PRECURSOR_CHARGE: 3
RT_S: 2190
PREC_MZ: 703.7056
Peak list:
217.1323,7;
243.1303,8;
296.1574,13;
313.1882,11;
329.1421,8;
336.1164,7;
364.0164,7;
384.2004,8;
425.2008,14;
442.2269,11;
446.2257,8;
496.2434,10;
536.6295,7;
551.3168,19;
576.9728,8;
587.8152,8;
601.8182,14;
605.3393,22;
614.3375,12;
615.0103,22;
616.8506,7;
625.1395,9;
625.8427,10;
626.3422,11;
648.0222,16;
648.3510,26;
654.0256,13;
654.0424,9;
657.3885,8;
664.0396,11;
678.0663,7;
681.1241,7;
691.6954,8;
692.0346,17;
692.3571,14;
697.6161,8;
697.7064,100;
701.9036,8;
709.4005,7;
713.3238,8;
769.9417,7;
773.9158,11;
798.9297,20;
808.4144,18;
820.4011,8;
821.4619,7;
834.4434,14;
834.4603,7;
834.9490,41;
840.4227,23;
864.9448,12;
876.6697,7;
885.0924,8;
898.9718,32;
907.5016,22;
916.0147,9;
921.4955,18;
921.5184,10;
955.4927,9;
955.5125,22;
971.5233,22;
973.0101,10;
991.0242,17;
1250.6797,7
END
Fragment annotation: 296.1574 b3-17 | 313.1882 b3 | 425.2008 b4-17 | 442.2269 b4 | 496.2434 b5-17 | 601.8182 b11^2+ | 605.3393 y5 | 616.8506 y11-18^2+ | 625.8427 y11^2+ | 626.3422 y11^2+ isotope | 697.7064 parent-18^3+ | 713.3238 b7-18 | 798.9297 y14^2+ | 808.4144 b15-17^2+ | 834.4434 y15^2+ | 864.9448 b16-17^2+ | 898.9718 y16^2+ | 907.5016 y8 | 921.4955 b17-17^2+ | 955.5125 y17^2+ | 971.5233 b18-18^2+ | 991.0242 y18^2+ | 1250.6797 y11
Suggested sequence: QALEASMKPFVSSKQILTM (confidence 0.90)
Calculated monoisotopic mass: 2108.1010 Da
Mass error: -2.8 ppm
Matched intensity: 49%
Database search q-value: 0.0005
Protein match: Enoyl-[acyl-carrier-protein] reductase, mitochondrial (Mecr, Q9DCS3)
Protein positions: 355-373
Organism: Mus musculus

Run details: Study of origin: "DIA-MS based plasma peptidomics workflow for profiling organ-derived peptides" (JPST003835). The sample comes from Mus musculus. Sample details: material: kidney; extract: endogenous peptide extract. These are peptides measured without any protease digest. Measurements were performed with timsTOF HT as the instrument.